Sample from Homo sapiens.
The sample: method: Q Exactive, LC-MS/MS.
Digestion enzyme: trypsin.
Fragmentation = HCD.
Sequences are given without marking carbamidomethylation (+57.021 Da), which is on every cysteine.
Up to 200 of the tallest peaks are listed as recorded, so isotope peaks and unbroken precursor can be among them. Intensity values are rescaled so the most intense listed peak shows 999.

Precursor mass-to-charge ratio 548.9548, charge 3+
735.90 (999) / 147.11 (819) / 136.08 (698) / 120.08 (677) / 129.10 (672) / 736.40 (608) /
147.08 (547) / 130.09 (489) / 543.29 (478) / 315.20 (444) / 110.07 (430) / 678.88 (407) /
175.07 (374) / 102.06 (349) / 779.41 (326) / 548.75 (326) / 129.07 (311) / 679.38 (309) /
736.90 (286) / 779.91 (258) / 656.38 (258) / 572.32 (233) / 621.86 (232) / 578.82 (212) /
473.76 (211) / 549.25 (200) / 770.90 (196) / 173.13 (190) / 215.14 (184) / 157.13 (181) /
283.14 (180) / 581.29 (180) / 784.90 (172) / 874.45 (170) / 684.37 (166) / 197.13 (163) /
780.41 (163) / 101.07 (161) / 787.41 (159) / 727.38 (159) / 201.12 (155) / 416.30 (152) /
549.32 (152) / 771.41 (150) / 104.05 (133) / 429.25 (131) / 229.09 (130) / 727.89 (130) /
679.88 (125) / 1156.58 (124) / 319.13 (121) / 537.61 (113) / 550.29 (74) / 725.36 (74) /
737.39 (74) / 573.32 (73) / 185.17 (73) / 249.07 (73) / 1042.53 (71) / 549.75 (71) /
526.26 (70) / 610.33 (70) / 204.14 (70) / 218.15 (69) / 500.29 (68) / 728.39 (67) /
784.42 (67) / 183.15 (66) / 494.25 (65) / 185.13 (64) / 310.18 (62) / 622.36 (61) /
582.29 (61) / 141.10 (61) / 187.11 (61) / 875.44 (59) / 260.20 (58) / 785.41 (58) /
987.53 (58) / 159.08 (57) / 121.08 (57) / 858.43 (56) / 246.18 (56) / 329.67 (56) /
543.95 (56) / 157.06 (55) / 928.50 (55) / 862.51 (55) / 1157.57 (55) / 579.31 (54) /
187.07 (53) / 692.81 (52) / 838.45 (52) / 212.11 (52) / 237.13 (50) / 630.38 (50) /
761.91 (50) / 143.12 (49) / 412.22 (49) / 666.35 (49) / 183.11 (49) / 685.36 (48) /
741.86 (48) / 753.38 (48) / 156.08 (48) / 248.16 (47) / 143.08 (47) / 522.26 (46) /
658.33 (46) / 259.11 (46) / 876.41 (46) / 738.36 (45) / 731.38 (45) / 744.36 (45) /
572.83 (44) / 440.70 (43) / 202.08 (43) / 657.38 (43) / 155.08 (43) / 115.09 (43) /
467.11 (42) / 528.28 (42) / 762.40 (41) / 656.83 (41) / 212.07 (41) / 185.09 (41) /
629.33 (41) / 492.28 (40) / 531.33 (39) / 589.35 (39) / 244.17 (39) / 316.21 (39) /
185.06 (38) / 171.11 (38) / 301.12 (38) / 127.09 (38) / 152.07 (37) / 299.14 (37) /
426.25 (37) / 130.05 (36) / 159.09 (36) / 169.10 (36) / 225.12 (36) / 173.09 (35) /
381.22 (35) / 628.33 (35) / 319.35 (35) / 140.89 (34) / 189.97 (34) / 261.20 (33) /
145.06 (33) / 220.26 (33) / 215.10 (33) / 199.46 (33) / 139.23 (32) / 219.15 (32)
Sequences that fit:
#1 SSNNVRISMINNPAK (confident)
Modifications: none; Chemical formula: C67H117N23O23S; Calculated mass: 1643.8413 Da; Precursor error: +0.7 ppm; Matched intensity: 50%; Bond coverage: 14 of 14; Measured neutral mass: 1643.843 Da; Stretches of unproven order: none
Ion assignments: {"104.05": "imm M", "129.10": "y(1)-H2O", "130.09": "y(1)-NH3", "141.10": "int PA-CO", "147.08": "a(2)", "147.11": "y(1)", "157.06": "b(2)-H2O", "169.10": "int PA", "175.07": "b(2)", "201.12": "y(2)-NH3", "202.08": "int SN", "212.11": "int NP", "218.15": "y(2)", "229.09": "int NN", "315.20": "y(3)", "316.21": "y(3) 13C", "329.67": "b(6) 2+", "412.22": "y(4)-NH3", "429.25": "y(4)", "526.26": "y(5)-NH3", "543.29": "y(5)", "572.32": "y(10) 2+", "572.83": "y(10) 2+ 13C", "621.86": "y(11) 2+", "622.36": "y(11) 2+ 13C", "656.38": "y(6)", "656.83": "b(12)-H2O 2+", "657.38": "y(6) 13C", "658.33": "b(6)", "678.88": "y(12) 2+", "679.38": "y(12) 2+ 13C", "679.88": "y(12) 2+ 13C2", "727.38": "y(13)-NH3 2+", "735.90": "y(13) 2+", "736.40": "y(13) 2+ 13C", "736.90": "y(13) 2+ 13C2", "770.90": "y(14)-NH3 2+", "771.41": "y(14)-NH3 2+ 13C", "779.41": "y(14) 2+", "779.91": "y(14) 2+ 13C", "780.41": "y(14) 2+ 13C2", "787.41": "y(7)", "874.45": "y(8)", "987.53": "y(9)"}